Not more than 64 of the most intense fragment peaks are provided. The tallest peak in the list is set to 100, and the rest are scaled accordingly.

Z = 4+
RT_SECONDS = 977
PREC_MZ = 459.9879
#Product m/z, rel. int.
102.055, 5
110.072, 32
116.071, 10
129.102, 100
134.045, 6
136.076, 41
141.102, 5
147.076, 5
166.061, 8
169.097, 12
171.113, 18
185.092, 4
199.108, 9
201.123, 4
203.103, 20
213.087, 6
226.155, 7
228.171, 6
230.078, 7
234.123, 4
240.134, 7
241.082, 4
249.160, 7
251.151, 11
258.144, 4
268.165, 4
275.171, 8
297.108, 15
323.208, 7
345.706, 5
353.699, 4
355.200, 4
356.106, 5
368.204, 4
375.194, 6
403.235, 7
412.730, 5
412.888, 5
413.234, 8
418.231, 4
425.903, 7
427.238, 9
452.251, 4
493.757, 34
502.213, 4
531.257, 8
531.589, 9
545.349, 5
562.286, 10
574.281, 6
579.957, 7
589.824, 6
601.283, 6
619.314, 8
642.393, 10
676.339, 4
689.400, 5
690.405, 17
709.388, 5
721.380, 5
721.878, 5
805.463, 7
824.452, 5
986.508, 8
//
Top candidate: VKEEDIHPRNPPKYD - near certain, 99%
Modified residues: none
Calculated mass: 1835.9166 Da
Matched intensity: 36%
Bond coverage: 9 of 14
Neutral mass: 1835.922 Da
Explained peaks: 102.055 imm. E, 110.072 imm. H, 134.045 y1, 136.076 imm. Y, 228.171 b2, 297.108 y2, 323.208 internal PPK, 368.204 internal PRN, 375.194 y9^3, 412.888 y10^3, 493.757 y8^2, 502.213 internal KEED, 562.286 y9^2, 579.957 y14^3, 601.283 b5, 619.314 y5, 676.339 y11^2, 690.405 internal PRNPPK, 986.508 y8

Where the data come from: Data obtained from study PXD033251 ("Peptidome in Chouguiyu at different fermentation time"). Taxonomy: Siniperca chuatsi. Sample preparation did not include digestion with a protease. Measured on Q Exactive HF (HCD).